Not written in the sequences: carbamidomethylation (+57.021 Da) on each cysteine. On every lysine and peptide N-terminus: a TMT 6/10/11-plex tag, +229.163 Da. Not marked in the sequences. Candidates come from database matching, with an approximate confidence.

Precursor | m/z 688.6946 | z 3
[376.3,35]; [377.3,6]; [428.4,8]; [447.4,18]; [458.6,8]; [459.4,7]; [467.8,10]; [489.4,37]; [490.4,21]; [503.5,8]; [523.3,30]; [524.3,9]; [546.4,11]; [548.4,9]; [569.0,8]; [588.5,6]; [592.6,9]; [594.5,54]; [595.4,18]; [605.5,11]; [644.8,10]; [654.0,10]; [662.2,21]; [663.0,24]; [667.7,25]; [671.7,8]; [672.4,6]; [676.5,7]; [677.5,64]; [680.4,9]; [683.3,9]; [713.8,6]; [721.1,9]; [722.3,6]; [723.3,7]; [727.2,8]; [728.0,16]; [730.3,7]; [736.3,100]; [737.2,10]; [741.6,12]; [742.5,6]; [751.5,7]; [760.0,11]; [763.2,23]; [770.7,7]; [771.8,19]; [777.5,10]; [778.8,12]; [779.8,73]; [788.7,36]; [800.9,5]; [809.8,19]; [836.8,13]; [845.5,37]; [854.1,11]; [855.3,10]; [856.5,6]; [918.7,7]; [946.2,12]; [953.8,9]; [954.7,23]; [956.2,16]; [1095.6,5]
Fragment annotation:
y1 +K	376.3
y2 +M(+15.99)	523.3
y3 +A	594.5
y4 +F	741.6
y5^2 +N	428.4
y9^2	644.8
y11^2 +AT	730.3
b4	676.5
b5 +T	777.5
b8 +SCA	1095.6
b8^2	548.4
b11^2 +NNF	736.3
b12^2 +A	771.8
b3 or b9^2	605.5
y1 iso1	377.3
y2 iso1	524.3
y3 iso1	595.4
y4 iso1	742.5
Best hit: VLYATSCANNFAM(+15.99)K
Probability correct: 99%
Mods: oxidation on M13; Formula: C85[13C]8H148N20[15N]2O26S2; Bonds covered: 9 of 13; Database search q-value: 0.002; Peptide ends: one end was not made by the enzyme

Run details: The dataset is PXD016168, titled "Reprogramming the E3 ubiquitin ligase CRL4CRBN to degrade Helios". Species: Homo sapiens. Recorded for this sample: run type: fraction series; strain: Jurkat; material: cells; health: T-cell acute lymphoblastic leukemia cell line; time: 4 hours; tmt channels: vehicle (DMSO) x3, ALV1 1 µM, ALV2 1 µM; fraction: 11. Peptides were produced with trypsin as the protease. Fragment spectra were generated by CID and measured on Orbitrap Fusion Lumos. Expect fragment mass errors of up to 0.5 m/z.